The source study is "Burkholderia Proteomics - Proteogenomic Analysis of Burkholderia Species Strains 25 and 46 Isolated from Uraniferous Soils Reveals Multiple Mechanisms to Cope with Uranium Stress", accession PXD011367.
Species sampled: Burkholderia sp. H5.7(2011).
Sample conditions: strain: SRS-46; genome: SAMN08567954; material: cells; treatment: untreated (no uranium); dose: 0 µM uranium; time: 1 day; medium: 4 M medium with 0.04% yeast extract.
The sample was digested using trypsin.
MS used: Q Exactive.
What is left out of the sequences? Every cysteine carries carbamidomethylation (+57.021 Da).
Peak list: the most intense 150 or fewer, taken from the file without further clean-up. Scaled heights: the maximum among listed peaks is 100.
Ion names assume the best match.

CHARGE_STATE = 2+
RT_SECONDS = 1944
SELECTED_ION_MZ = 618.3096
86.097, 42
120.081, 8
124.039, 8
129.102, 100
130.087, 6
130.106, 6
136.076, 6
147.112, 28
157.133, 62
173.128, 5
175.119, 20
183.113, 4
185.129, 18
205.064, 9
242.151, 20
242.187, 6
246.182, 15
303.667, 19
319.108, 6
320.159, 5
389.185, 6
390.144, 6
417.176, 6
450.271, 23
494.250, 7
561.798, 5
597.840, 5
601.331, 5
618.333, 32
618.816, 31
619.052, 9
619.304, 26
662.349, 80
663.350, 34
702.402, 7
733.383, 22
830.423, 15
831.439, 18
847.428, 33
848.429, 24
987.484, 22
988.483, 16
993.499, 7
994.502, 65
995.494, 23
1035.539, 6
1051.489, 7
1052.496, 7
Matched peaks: imm(L/I) = 86.097 | imm(F) = 120.081 | y1-H2O = 129.102 | y1-NH3 = 130.087 | y1-H2O M+1 = 130.106 | y1 = 147.112 | a2 = 157.133 | b2 = 185.129 | int GM[+15.9949] = 205.064 | b3 = 242.151 | y2 = 246.182 | int GM[+15.9949]N = 319.108 | b4 = 389.185 | int GM[+15.9949]NA = 390.144 | int PDGF = 417.176 | y4 = 450.271 | y6 = 662.349 | y6 M+1 = 663.350 | y7 = 733.383 | y8 = 847.428 | y8 M+1 = 848.429 | y10-CH4SO = 987.484 | y10-CH4SO M+1 = 988.483 | y10 = 1051.489 | y10 M+1 = 1052.496
Hits: {"ALGM[+15.9949]NAPDGFVK": 0.99}
Calculated monoisotopic mass: 1234.6016 Da
Precursor mass error: +2.5 ppm
Backbone bonds with an ion: 8 of 11
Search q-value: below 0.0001
Order not shown by the fragments: A1-L2, P7-D8, G9-F10